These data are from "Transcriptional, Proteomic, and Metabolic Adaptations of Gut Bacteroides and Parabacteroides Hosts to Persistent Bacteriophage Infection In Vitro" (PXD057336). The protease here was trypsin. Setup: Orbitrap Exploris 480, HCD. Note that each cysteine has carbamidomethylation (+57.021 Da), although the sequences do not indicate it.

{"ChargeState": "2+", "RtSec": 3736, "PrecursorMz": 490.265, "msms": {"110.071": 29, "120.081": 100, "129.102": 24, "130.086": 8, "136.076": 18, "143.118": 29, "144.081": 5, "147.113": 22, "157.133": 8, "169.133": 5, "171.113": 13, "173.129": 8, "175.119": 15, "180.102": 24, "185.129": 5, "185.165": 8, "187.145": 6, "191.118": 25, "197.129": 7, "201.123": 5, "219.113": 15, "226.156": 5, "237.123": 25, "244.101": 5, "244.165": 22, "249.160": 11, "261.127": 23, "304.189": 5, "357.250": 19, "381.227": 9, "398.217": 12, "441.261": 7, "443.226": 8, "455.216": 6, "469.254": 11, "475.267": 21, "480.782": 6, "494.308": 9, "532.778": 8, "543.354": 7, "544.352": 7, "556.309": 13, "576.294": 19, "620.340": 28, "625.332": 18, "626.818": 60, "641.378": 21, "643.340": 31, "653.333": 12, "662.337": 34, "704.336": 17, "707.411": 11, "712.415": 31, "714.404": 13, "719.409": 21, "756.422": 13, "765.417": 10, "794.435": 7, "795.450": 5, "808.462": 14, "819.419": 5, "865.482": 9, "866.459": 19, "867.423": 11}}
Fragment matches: 120.081 (Imm-F), 129.102 (y1-H2O), 130.086 (y1-NH3), 147.113 (y1), 197.129 (b2-CH4SO), 261.127 (b2), 620.340 (y5), 719.409 (y6)
Best match: IM[Oxidation]VPFTQK 0.90
Modifications: oxidation on M2
Elemental formula: C45H74N10O12S
Explained intensity: 23%
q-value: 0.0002
Protein match: V-type ATP synthase alpha chain (atpA, A0A414L3Q8)
Species: Bacteroides intestinalis
Measured neutral mass: 978.515 Da
Residues whose order the peaks leave open: I1-M2, P4-Q7
Likely interfering peptide: KGAEGLSIAFLHPK, charge 3, m/z 489.95; its peaks: 244.165 (y2), 381.227 (y3), 443.226 (b5), 494.308 (y4), 556.309 (b6), 641.378 (y5), 643.340 (b7), 712.415 (y6), 756.422 (b8)